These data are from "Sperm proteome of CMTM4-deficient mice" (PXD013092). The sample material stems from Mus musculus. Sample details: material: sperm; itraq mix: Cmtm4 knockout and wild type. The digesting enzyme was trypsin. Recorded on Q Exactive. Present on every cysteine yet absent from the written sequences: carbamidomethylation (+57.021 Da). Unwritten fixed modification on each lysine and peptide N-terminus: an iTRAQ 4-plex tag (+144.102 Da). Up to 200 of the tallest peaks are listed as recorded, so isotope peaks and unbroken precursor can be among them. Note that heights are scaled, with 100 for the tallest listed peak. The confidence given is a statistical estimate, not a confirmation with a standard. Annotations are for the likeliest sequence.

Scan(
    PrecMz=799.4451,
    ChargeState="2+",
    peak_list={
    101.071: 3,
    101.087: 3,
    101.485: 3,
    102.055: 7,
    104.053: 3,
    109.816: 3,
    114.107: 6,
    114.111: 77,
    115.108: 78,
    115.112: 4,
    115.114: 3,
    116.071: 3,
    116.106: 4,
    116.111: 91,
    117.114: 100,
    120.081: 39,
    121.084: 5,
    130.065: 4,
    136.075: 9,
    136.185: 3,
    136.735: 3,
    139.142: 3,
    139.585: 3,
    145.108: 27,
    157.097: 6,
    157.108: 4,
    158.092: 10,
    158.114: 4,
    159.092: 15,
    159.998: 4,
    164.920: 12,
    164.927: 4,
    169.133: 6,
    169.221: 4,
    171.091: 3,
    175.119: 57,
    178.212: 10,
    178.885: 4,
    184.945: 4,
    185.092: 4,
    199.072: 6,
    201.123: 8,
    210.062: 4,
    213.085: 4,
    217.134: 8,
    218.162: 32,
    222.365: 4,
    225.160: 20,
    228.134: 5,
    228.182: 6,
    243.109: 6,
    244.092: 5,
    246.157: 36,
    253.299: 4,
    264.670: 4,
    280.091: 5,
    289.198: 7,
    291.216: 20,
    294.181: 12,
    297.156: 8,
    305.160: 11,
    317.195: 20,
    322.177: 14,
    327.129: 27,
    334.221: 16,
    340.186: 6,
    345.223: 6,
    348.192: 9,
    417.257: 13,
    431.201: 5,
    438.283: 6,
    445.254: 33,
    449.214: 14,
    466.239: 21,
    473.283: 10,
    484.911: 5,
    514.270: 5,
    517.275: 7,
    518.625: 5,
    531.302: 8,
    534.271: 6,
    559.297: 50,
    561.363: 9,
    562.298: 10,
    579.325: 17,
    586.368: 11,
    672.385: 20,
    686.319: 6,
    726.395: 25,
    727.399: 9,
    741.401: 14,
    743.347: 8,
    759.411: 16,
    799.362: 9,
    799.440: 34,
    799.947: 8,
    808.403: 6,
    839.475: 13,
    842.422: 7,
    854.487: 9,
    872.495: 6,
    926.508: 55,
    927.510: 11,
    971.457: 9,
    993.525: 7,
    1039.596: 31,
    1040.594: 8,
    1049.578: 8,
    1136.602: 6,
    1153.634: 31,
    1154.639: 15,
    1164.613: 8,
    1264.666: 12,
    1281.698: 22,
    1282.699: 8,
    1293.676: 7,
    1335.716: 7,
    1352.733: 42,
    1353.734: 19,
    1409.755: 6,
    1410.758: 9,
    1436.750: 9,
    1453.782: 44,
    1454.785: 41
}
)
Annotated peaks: 175.119 is y1 +R, 466.239 is y4 +GSF, 579.325 is y5 +L, 726.395 is y6 +F, 839.475 is y7 +I, 926.508 is y8 +S, 1039.596 is y9 +L, 1153.634 is y10 +N, 1281.698 is y11 +Q, 1352.733 is y12 +A, 246.157 is b1 +T, 317.195 is b2 +A, 445.254 is b3 +Q, 559.297 is b4 +N, 672.385 is b5 +L, 759.411 is b6 +S, 872.495 is b7 +I, 157.108 is y1-H2O, 158.092 is y1-NH3, 305.160 is y2-NH3, 449.214 is y4-NH3, 562.298 is y5-NH3, 1136.602 is y10-NH3, 1264.666 is y11-NH3, 1335.716 is y12-NH3, 741.401 is b6-H2O, 854.487 is b7-H2O, 218.162 is a1, 289.198 is a2, 417.257 is a3, 531.302 is a4, 799.440 is parent++, 201.123 is int LS, 228.134 is int NL, 243.109 is int QN, 348.192 is int SIF, 101.071 is imm Q, 120.081 is imm F, 145.108 is tag ion, 114.107 is tag reporter, 114.111 is tag reporter, 115.108 is tag reporter, 115.112 is tag reporter, 115.114 is tag reporter, 116.106 is tag reporter, 116.111 is tag reporter, 117.114 is tag reporter, 121.084 is imm F iso1, 727.399 is y6 iso1, 799.947 is parent++ iso1, 927.510 is y8 iso1, 1040.594 is y9 iso1, 1154.639 is y10 iso1, 1282.699 is y11 iso1, 1353.734 is y12 iso1
Putative peptide: TAQNLSIFLGSFR
Certainty: 99%
Other contenders: -
Modifications: only the fixed ones; Monoisotopic mass: 1596.8746 Da; Matched intensity: 69%; Bond coverage: 10 of 12; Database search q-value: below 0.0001; Source protein: Protein diaphanous homolog 1 (Diaph1, O08808); Observed mass: 1596.876 Da